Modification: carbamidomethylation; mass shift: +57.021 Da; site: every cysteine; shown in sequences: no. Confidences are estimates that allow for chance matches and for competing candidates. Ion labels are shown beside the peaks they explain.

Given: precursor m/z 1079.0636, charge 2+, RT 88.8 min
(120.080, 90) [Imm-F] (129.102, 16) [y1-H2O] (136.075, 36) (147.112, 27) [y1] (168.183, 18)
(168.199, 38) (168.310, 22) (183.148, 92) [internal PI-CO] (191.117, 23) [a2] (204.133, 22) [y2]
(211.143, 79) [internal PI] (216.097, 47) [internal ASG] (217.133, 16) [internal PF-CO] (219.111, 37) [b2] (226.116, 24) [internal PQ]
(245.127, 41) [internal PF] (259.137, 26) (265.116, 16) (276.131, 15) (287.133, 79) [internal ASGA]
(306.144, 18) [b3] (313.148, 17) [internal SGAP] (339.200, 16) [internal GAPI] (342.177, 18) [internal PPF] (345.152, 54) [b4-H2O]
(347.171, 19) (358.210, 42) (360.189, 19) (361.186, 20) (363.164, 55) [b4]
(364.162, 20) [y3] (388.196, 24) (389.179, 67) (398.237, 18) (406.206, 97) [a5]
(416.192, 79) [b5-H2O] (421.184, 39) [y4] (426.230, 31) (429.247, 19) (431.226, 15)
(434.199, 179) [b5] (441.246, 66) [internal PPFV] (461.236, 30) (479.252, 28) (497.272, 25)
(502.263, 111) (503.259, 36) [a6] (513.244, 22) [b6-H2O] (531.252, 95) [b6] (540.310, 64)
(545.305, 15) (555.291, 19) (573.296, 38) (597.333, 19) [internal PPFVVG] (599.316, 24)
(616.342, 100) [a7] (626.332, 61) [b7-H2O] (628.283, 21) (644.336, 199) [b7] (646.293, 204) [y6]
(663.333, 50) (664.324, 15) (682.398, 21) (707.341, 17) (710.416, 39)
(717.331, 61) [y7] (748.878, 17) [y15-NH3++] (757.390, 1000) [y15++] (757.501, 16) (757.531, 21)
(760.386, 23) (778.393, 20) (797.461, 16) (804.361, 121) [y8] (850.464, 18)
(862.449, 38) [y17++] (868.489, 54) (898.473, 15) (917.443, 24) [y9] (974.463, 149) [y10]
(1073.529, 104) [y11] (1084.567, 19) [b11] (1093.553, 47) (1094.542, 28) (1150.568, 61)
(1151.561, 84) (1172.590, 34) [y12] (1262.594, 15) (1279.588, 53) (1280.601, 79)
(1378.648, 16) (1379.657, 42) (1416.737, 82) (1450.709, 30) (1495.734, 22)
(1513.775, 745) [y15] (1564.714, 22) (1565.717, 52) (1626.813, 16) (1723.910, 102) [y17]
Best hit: FASGAPIPPFVVGISAPQGCGK (prob. 99%)
PTMs: only the fixed ones | Molecular formula: C99H153N25O27S | Theoretical neutral mass: 2156.1088 Da | Explained intensity: 71% | Bonds covered: 17 of 21 | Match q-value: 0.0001

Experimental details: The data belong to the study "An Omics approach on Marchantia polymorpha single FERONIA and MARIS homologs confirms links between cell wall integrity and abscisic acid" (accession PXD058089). The biological source of the sample is Marchantia polymorpha. For digestion, trypsin was used. Recorded with HCD fragmentation (instrument: Q Exactive Plus).